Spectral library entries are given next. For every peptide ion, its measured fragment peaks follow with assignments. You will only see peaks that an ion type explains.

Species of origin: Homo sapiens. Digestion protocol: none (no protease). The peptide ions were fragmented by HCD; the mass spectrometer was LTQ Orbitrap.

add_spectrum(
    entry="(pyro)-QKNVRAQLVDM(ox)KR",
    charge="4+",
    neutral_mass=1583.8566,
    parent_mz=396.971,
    mz=[175.12, 193.63, 225.63, 240.13, 303.21, 356.20, 380.97, 381.22, 386.25, 404.72, 450.25, 452.76, 461.26, 501.28, 565.27, 568.31, 600.35, 609.35, 664.34, 780.44, 808.44, 921.52],
    intensity=[40, 100, 63, 21, 29, 10, 23, 22, 32, 38, 8, 11, 23, 78, 33, 10, 17, 12, 10, 10, 33, 14],
    ion=["y1", "y3-CH4SO 2+", "y3 2+", "b2", "y2", "int(RAQ)", "precursor-CH4SO 4+", "precursor-CH4SO 4+ isotope", "y3-CH4SO", "b7 2+", "y3", "b8-NH3 2+", "b8 2+", "y4-CH4SO", "y4", "b10 2+", "y5-CH4SO", "b5", "y5", "a7", "b7", "b8"]
)
P(correct): 99%